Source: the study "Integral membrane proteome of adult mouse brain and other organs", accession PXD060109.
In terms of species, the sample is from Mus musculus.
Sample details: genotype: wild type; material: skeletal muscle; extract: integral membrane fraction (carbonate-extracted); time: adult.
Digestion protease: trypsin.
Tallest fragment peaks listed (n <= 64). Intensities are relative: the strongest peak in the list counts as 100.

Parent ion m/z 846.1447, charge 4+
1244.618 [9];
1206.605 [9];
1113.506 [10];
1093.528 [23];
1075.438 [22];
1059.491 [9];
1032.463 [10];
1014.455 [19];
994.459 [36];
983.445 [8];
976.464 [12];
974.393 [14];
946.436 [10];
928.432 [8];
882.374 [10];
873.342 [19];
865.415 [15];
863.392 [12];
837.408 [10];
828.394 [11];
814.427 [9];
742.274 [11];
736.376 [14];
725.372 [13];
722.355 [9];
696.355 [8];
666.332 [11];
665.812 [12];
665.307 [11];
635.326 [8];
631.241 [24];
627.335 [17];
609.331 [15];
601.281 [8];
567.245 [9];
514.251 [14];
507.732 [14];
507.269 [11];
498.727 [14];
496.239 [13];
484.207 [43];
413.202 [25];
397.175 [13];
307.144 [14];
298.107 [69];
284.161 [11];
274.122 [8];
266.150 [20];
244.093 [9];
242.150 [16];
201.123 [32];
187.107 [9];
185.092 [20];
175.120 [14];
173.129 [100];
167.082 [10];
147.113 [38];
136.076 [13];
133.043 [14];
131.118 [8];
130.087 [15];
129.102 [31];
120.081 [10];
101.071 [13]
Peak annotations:
ion	m/z
y1 +K	147.113
y2 +C(triox)	298.107
y3 +V	397.175
y4 +S	484.207
y5 +M(ox)	631.241
y7 +NQ	873.342
y8 +T	974.393
y9 +T	1075.438
b2 +SL	201.123
y1-H2O	129.102
y1-NH3	130.087
y5-CH4SO	567.245
y6-NH3	742.274
b7-H2O	696.355
a2	173.129
internal PSV-H2O	266.150
internal PSV	284.161
internal PSVE	413.202
internal PSVET	514.251
internal PSVETL	627.335
imm(Q)	101.071
imm(C(cam))	133.043
Top hit: SLPSVETLGC(cam)TSVIC(cam)SDKTGTLTTNQM(ox)SVC(triox)K
ID confidence: 40%
Alternative assignments: other (confidence 60%)
Neutral mass: 3380.550 Da